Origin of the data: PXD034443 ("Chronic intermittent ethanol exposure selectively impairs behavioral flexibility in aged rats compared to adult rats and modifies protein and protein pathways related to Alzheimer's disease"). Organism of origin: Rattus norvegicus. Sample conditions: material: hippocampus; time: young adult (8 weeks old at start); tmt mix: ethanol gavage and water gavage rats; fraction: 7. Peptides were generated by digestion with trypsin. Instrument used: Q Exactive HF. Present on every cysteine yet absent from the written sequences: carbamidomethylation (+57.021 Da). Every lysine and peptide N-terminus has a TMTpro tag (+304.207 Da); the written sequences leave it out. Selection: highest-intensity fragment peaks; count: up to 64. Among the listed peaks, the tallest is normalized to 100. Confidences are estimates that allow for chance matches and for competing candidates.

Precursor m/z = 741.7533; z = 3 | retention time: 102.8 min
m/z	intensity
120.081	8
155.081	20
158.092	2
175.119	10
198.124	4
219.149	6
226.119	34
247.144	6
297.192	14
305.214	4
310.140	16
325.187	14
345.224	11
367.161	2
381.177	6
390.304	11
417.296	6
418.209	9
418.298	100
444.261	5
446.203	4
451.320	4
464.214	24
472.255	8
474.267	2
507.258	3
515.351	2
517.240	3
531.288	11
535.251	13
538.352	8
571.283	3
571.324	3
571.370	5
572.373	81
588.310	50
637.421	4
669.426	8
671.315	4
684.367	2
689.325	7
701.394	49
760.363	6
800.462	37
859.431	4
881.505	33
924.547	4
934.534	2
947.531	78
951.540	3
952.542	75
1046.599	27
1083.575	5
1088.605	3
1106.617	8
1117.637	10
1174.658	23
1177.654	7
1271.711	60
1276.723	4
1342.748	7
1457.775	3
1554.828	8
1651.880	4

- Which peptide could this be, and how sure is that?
  LPGPPDAPGAVFVLGGEGLR 99%

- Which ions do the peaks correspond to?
  175.119 -> y(1), 345.224 -> y(3), 474.267 -> y(4), 531.288 -> y(5), 588.310 -> y(6), 701.394 -> y(7), 800.462 -> y(8), 947.531 -> y(9), 1046.599 -> y(10), 1117.637 -> y(11), 1174.658 -> y(12), 1271.711 -> y(13), 1342.748 -> y(14), 1457.775 -> y(15), 1554.828 -> y(16), 1651.880 -> y(17), 418.298 -> b(1), 515.351 -> b(2), 572.373 -> b(3), 669.426 -> b(4), 881.505 -> b(6), 952.542 -> b(7), 1106.617 -> b(9), 1177.654 -> b(10), 1276.723 -> b(11), 158.092 -> y(1)-NH3, 571.283 -> y(6)-NH3, 684.367 -> y(7)-NH3, 934.534 -> b(7)-H2O, 1088.605 -> b(9)-H2O, 390.304 -> a(1), 924.547 -> a(7), 155.081 -> internal-PG, 219.149 -> internal-VF-CO, 226.119 -> internal-APG, 247.144 -> internal-VF, 310.140 -> internal-PPD, 325.187 -> internal-PGAV, 367.161 -> internal-GPPD, 381.177 -> internal-PPDA, 464.214 -> internal-PGPPD, 472.255 -> internal-PGAVF, 535.251 -> internal-PGPPDA, 571.324 -> internal-PGAVFV, 120.081 -> immonium F, 305.214 -> tag ion